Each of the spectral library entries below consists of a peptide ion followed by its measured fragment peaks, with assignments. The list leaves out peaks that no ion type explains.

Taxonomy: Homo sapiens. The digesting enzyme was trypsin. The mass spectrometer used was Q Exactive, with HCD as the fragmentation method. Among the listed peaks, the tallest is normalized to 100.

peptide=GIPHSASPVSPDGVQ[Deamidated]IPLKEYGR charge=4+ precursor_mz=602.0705
* (270.108, 13.4) <internal-PDG>
* (272.126, 7.6) <internal-DGV>
* (369.178, 8.3) <internal-PDGV>
* (374.192, 7.2) <b8 2+>
* (395.203, 17.7) <y3>
* (401.166, 7.2) <internal-DGVQ[Deamidated]>
* (431.742, 16.4) <y7 2+>
* (480.218, 15.3) <internal-PHSAS>
* (491.596, 6.1) <y13 3+>
* (498.218, 13.9) <internal-PDGVQ[Deamidated]>
* (524.245, 13.7) <y4>
* (545.287, 7.4) <b6-H2O>
* (630.854, 7.4) <y11 2+>
* (632.313, 14.2) <b7-H2O>
* (635.303, 7.1) <y5-NH3>
* (650.324, 19.6) <b7>
* (652.342, 19.3) <y5>
* (688.367, 10.5) <y12 2+>
* (736.895, 8.4) <y13 2+>
* (765.435, 9.4) <y6>
* (845.456, 7.4) <y7-NH3>
* (846.453, 8.3) <b9>
* (862.478, 100.0) <y7>
* (975.565, 15.6) <y8>
* (1104.610, 20.5) <y9>
Estimated confidence: confident

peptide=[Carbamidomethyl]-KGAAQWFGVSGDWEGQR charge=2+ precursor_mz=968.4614
* (186.124, 17.7) <b1>
* (187.108, 5.1) <internal-VS>
* (200.103, 12.7) <internal-AQ>
* (225.136, 5.7) <b2-H2O>
* (226.118, 15.2) <b2-NH3>
* (297.155, 8.7) <b3-NH3>
* (314.183, 6.8) <b3>
* (328.162, 6.0) <internal-GAAQ>
* (343.172, 6.3) <y3-NH3>
* (357.224, 9.3) <a4>
* (360.199, 40.6) <y3>
* (368.194, 6.4) <b4-NH3>
* (385.220, 7.7) <b4>
* (489.242, 8.7) <y4>
* (495.264, 4.9) <b5-H2O>
* (496.252, 11.2) <b5-NH3>
* (513.280, 8.3) <b5>
* (671.364, 8.3) <a6>
* (675.321, 100.0) <y5>
* (699.360, 5.5) <b6>
* (846.431, 6.4) <b7>
* (847.365, 15.5) <y7>
* (917.376, 5.4) <y8-NH3>
* (934.400, 43.3) <y8>
* (1033.472, 13.7) <y9>
* (1090.492, 64.2) <y10>
* (1237.559, 69.6) <y11>
* (1423.640, 50.2) <y12>
* (1424.644, 53.9) <y12 isotope>
* (1534.677, 12.8) <y13-NH3>
* (1551.686, 16.3) <y13>
* (1693.762, 11.4) <y15>
* (1733.772, 5.6) <y16-NH3>
* (1750.790, 28.9) <y16>
* (1751.799, 35.1) <y16 isotope>
Estimated confidence: fairly confident